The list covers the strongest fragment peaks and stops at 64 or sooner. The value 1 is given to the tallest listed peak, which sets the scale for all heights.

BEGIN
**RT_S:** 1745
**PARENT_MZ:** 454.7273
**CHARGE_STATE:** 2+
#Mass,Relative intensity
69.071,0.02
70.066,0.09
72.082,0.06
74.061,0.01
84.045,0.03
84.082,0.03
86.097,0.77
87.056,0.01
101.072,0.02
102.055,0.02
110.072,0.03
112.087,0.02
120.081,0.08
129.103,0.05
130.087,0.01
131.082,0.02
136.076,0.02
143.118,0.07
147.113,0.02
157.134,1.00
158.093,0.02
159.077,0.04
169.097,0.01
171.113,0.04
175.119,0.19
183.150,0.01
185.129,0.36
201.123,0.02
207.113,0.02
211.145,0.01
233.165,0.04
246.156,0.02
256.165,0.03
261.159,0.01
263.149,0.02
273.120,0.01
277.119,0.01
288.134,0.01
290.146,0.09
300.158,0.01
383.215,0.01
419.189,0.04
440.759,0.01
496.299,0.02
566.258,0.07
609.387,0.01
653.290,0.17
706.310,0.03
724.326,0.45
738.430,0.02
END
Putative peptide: AIASFEDR - 99%
Elemental formula: C39H61N11O14
Monoisotopic mass: 907.4399 Da
Intensity explained: 82%
Backbone bonds with an ion: 6 of 7
Measured neutral mass: 907.440 Da
Order taken from the database: A1-I2
Fragment assignments: immonium E-H2O at 84.045, immonium L/I at 86.097, immonium E at 102.055, immonium R-NH3 at 112.087, immonium F at 120.081, AS-CO internal at 131.082, a2 at 157.134, y1-NH3 at 158.093, AS internal at 159.077, y1 at 175.119, b2 at 185.129, b3 at 256.165, y2-NH3 at 273.120, FE internal at 277.119, y2 at 290.146, y3 at 419.189, y4 at 566.258, y5 at 653.290, y6-H2O at 706.310, y6 at 724.326

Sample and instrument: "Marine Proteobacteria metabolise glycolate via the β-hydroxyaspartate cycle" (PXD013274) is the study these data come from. The sample was prepared from Paracoccus denitrificans PD1222. Sample conditions: strain: PD1222; material: cells; time: mid-exponential phase; extract: SDS lysate, tryptic peptides (SP3). Digestion of the proteins employed trypsin. The mass spectrometer was Q Exactive.